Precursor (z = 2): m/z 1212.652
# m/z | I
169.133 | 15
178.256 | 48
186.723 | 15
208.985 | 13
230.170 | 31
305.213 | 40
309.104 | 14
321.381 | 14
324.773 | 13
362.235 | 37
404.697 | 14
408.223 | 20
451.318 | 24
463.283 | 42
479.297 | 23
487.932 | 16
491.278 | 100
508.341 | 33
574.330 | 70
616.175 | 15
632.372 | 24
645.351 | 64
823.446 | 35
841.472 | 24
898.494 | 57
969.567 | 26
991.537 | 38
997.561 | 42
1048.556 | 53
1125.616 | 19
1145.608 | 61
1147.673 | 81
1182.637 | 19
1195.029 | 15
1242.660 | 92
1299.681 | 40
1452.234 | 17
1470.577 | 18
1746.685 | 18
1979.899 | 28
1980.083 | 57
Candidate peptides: {"(tmtpro)-GEPGPVGVQGPPGPAGEEGK(tmtpro)": "99%"}
PTMs: a TMTpro tag on the N-terminus and a TMTpro tag on K20; Calculated mass: 2423.2942 Da; Backbone bonds with an ion: 14 of 19; Residues whose order the peaks leave open: P3-G4, P5-V6, P14-A15, G16-E18
Identified fragments: 305.213 [tag ion], 362.235 [b1], 408.223 [int. PGPVG], 451.318 [y1], 463.283 [a2], 491.278 [b2], 508.341 [y2], 645.351 [b4], 823.446 [y5], 841.472 [b6], 898.494 [b7], 969.567 [a8], 991.537 [y7], 997.561 [b8], 1048.556 [y8], 1125.616 [b9], 1145.608 [y9], 1182.637 [b10], 1242.660 [y10], 1299.681 [y11]

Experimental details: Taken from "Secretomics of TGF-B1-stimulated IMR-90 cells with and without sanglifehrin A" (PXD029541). The sample is from Homo sapiens. Conditions of this sample: strain: IMR-90; material: lung fibroblast culture supernatant (secretome); method: TMT multiplexed, Orbitrap Fusion Lumos; extract: tryptic peptides. enzyme=trypsin.